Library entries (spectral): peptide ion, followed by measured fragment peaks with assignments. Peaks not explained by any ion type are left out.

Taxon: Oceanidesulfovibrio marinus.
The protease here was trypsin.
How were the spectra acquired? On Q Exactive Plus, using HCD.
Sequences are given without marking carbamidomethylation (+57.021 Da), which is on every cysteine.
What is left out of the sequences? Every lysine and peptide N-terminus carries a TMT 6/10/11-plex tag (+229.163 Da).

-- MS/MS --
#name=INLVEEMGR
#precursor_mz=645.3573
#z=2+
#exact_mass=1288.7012
mz           intensity %  Annotation
102.055      12           imm. E
104.053      16           imm. M
112.087      14           imm. R-NH3
158.092      20           y1-NH3
175.119      53           y1
215.114      16           y2-NH3
230.170      100          intact tag
232.140      5            y2
315.259      23           a1
343.254      37           b1
346.154      10           y3-NH3
363.180      43           y3
457.296      16           b2
492.223      23           y4
542.385      5            a3
570.381      22           b3
636.844      19           prec-NH3++
669.450      25           b4
720.333      7            y6
798.492      28           b5
833.420      7            y7
927.533      33           b6
930.434      7            y8-NH3
947.459      30           y8
1058.579     6            b7
1115.586     5            b8
Posterior probability: 0.99

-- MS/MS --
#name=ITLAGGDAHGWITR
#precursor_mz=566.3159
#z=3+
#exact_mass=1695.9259
mz           intensity %  Annotation
110.072      100          imm. H
112.087      3            imm. R-NH3
115.050      2            int. GG
158.092      6            y1-NH3
159.091      2            imm. W
175.119      31           y1
181.108      6            int. AH-CO
187.144      4            int. TL-CO
195.088      6            int. HG
209.103      16           int. AH
215.139      4            int. TL
230.077      8            int. GGD
230.170      18           intact tag
244.108      5            int. GW
259.140      6            y2-NH3
266.126      3            int. AHG
276.167      9            y2
301.114      6            int. AGGD
315.259      5            a1
343.253      10           b1
385.208      46           y6++
389.250      9            y3
420.727      19           y7++
444.302      15           b2
478.242      2            y8++
506.752      3            y9++
529.389      3            a3
533.299      11           b9++
535.262      5            y10++
539.374      2            b3-H2O
557.386      22           b3
560.314      8            prec-H2O+++
560.647      10           prec-H2O+++ 13C
561.810      10           b10++
570.780      4            y11++
575.329      17           y4
628.424      16           b4
632.351      85           y5
654.848      2            b11++
677.846      3            y13++
678.347      3            y13++ 13C
685.444      5            b5
742.467      5            b6
769.411      18           y6
840.448      4            y7
857.493      51           b7
900.532      2            a8
928.530      27           b8
1012.492     2            y9
1069.518     5            y10
1140.555     3            y11
Posterior probability: 0.99

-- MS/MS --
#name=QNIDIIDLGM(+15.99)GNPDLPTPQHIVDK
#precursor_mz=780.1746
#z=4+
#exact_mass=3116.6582
mz           intensity %  Annotation
110.071      16           imm. H
201.123      11           int. ID-CO
205.064      26           int. GM(+15.99)
213.087      30           int. PD
226.118      8            int. PQ
229.118      27           int. ID
230.170      18           intact tag
262.085      6            int. GM(+15.99)G
286.139      10           int. DLG
319.107      9            int. M(+15.99)GN
326.170      17           int. PDL
342.202      8            int. IDI
358.228      7            b1
363.177      6            int. PQH
376.128      10           int. GM(+15.99)GN
376.275      46           y1
420.760      16           y5++
433.174      6            int. DLGM(+15.99)
472.271      10           b2
491.302      19           y2
524.269      5            int. PDLPT
524.311      5            y7-H2O++
530.302      6            y12+++
530.636      7            y12+++ 13C
533.316      48           y7++
575.330      8            y8-NH3++
583.840      8            y8++
585.355      17           b3
590.371      41           y3
623.360      15           y9-H2O++
632.366      51           y9++
679.907      5            y10-H2O++
688.908      53           y10++
700.382      86           b4
703.455      19           y4
746.421      7            y11++
785.945      7            y12-H2O++
794.948      100          y12++
813.465      85           b5
840.513      13           y5
851.965      5            y13++
880.481      17           y14++
926.550      33           b6
950.510      10           y16-CH4SO++
982.510      14           y16++
1041.578     71           b7
1065.625     24           y7
1154.661     18           b8
1211.682     12           b9
1263.725     22           y9
Posterior probability: 0.99

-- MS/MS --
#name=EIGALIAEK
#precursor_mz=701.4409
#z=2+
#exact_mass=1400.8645
mz           intensity %  Annotation
102.055      9            imm. E
230.170      100          intact tag
331.217      12           a1
359.212      60           b1
376.275      64           y1
444.301      8            a2
472.296      27           b2
505.317      19           y2
529.318      15           b3
572.361      10           a4
576.354      35           y3
600.354      27           b4
689.440      22           y4
692.436      8            prec-H2O++
713.438      30           b5
802.522      14           y5
826.523      20           b6
873.556      6            y6
897.558      9            b7
930.583      23           y7
1026.599     11           b8
1043.667     14           y8
Posterior probability: 0.99

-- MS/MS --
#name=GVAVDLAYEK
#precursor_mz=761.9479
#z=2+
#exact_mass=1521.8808
mz           intensity %  Annotation
136.076      20           imm. Y
230.170      100          intact tag
287.191      20           b1
358.265      18           a2
376.275      68           y1
386.260      41           b2
429.301      4            a3
457.297      35           b3
505.318      21           y2
528.371      5            a4
556.365      29           b4
668.382      22           y3
671.393      66           b5
739.419      22           y4
752.946      14           prec-H2O++
784.478      17           b6
852.503      42           y5
855.516      24           b7
967.532      25           y6
1018.578     13           b8
1066.598     12           y7
1137.634     21           y8
1147.621     16           b9
Posterior probability: 0.99